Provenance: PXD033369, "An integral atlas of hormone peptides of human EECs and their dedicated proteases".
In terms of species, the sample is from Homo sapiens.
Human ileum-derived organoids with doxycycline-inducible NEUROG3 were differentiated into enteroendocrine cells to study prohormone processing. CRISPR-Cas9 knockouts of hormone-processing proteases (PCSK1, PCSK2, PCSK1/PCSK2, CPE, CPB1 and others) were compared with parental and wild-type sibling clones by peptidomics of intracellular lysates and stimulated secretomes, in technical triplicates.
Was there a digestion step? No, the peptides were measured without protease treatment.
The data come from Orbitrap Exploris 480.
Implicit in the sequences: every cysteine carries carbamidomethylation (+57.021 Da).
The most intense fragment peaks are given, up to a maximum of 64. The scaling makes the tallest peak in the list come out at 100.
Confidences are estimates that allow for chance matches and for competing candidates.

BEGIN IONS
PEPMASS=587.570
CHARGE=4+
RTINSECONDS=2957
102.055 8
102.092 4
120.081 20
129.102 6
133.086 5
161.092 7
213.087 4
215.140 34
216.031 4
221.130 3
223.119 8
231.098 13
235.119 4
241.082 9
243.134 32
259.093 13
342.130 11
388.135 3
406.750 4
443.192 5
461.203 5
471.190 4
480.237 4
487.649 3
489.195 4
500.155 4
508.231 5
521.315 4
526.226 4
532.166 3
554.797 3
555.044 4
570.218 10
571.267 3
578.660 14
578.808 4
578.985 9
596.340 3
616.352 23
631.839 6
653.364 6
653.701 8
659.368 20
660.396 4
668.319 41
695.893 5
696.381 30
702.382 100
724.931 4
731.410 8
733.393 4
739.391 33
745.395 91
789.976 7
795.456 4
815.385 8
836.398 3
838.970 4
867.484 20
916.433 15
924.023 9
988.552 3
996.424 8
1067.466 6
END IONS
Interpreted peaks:
* 631.839 = y11++
* 695.893 = y12++ +K
* 731.410 = y13++ +A
* 795.456 = y14++ +K
* 838.970 = y15++ +S
* 867.484 = y16++ +G
* 578.660 = y16+++
* 924.023 = y17++ +L
* 616.352 = y17+++
* 988.552 = y18++ +E
* 659.368 = y18+++
* 702.382 = y19+++ +E
* 745.395 = y20+++ +E
* 243.134 = b2 +IE
* 215.140 = a2
* 231.098 = EE-CO internal
* 241.082 = EE-H2O internal
* 259.093 = EE internal
* 388.135 = EEE internal
* 102.055 = imm(E)
* 120.081 = imm(F)
Shortlist:
- IEEELGSKAKFAGRNFRNPLA 99%
Mods: none
Cleavages seen: 10 of 20
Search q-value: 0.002
From protein: Alpha-enolase (ENO1, P06733)
Position in protein: 413-433
Order not shown by the fragments: F11-A21